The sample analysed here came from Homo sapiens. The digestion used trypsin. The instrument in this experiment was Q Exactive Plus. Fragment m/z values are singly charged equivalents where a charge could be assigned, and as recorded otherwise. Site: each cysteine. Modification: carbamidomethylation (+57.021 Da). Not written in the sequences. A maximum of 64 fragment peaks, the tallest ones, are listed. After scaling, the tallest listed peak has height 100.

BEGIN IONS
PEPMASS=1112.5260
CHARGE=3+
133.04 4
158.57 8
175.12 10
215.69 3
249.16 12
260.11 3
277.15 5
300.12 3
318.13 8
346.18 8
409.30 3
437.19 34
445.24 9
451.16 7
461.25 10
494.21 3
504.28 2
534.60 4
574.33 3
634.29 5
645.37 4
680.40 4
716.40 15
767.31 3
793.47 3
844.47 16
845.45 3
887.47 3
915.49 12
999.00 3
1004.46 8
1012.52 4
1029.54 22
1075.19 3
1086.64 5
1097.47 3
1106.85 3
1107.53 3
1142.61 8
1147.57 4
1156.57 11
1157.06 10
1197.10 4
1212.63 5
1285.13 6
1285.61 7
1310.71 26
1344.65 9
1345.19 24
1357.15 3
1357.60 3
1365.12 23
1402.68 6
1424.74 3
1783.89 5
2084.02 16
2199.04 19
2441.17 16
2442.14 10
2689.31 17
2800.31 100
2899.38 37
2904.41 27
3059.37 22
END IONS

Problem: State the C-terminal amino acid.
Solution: Arginine, i.e. R.

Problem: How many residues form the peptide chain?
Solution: Residues: 30.

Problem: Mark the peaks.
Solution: 175.12 [y1], 461.25 [y4], 574.33 [y5], 645.37 [y6], 716.40 [y7], 844.47 [y8], 915.49 [y9], 1029.54 [y10], 1142.61 [y11], 1310.71 [y13], 1424.74 [y14], 999.00 [y19²⁺], 2084.02 [y20], 2199.04 [y21], 1156.57 [y22²⁺], 2441.17 [y23], 1285.13 [y24²⁺], 1365.12 [y25²⁺], 2800.31 [y26], 2899.38 [y27], 3059.37 [y28], 277.15 [b2], 437.19 [b3], 1097.47 [b19²⁺], 1012.52 [y10-NH3], 1147.57 [y22-H2O²⁺], 249.16 [a2], 1106.85 [p-NH3³⁺], 260.11 [internal CV], 133.04 [immonium C(cam)]

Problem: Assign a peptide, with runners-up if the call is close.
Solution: IYCVACQELDSDVDKDNPALNAQAALSQAR
Confidence in the match: near certain

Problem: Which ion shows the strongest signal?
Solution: That's y26 at m/z 2800.31, in other words the last 26 residues (ACQELDSDVDKDNPALNAQAALSQAR), charge 1+.

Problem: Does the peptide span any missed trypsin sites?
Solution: Missed after K15; count 1.

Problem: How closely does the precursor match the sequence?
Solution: The calculated m/z comes out at 1112.5259, for an error of +0.1 ppm.